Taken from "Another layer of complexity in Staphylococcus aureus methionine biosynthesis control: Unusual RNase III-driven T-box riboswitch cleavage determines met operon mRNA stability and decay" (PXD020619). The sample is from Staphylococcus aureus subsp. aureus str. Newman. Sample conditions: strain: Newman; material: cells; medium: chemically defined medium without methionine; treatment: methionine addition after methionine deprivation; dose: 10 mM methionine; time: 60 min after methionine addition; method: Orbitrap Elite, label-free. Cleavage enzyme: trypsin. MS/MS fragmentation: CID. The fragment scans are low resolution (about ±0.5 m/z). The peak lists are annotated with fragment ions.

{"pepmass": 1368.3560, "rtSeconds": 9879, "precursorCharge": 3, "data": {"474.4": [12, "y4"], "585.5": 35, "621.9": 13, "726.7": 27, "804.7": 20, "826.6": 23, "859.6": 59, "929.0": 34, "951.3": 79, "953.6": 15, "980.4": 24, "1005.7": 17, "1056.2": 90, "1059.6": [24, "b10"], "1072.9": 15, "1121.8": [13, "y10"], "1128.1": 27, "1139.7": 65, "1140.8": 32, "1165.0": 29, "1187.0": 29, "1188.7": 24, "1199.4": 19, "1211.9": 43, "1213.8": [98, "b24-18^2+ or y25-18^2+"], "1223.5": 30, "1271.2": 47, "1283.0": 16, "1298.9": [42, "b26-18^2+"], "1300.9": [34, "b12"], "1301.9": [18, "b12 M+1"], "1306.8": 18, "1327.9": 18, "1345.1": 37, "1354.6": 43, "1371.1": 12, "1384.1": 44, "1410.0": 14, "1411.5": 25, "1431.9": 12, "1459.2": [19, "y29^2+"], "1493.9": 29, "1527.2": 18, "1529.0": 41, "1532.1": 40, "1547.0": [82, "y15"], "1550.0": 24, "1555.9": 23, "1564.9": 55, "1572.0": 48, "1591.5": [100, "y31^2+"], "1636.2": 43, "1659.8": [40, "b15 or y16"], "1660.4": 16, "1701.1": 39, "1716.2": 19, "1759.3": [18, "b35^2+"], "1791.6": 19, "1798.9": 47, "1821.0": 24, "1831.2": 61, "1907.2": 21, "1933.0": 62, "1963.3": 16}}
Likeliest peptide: SGTLTYEAVHQLTEEGIGQTTAVGIGGDPVN[+0.9840]GTNFIDVLK
Match probability: 0.45
Lower-ranked matches: SGTLTYEAVHQLTEEGIGQTTAVGIGGDPVNGTN[+0.9840]FIDVLK - 0.05
The site of the modification is ambiguous.
Measured neutral mass: 4102.046 Da